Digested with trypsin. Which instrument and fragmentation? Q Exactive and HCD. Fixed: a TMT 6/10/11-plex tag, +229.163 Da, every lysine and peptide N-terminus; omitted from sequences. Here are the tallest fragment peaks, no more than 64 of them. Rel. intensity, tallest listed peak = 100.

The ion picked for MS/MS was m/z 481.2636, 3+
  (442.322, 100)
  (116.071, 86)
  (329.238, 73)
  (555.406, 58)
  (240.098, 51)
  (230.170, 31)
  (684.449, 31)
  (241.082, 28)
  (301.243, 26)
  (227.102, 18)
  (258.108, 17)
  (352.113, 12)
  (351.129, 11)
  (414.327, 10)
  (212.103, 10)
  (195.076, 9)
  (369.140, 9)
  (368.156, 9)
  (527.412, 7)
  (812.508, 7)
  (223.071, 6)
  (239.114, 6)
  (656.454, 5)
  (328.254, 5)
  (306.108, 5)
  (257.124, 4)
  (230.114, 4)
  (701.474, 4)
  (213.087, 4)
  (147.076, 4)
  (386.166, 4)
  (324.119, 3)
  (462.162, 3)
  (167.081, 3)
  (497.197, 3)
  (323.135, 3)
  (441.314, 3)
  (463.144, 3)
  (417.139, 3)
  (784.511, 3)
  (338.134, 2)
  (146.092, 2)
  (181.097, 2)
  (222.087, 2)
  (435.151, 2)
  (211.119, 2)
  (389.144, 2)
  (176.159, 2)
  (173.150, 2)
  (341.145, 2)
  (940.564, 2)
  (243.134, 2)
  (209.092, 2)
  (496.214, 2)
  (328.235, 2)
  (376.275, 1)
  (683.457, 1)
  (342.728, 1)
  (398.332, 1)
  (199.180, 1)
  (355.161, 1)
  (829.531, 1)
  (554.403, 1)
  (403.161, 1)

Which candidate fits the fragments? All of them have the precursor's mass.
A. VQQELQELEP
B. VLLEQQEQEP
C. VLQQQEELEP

Answer: B
b and y ions matched: 2 for A, 7 for B and 3 for C.

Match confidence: 99%
Peaks accounted for:
ion	m/z
b2	442.32
y1	116.07
b1	329.24
b3	555.41
int EQ-H2O	240.10
intact tag	230.17
b4	684.45
a1	301.24
y2-H2O	227.10
int EQ	258.11
a2	414.33
int EQQ-H2O	368.16
a3	527.41
b5	812.51
a4	656.45
int QQ	257.12
int EQ-CO	230.11
int EQQ	386.17
a5	784.51
b6	940.56
int LE	243.13
y3-H2O	355.16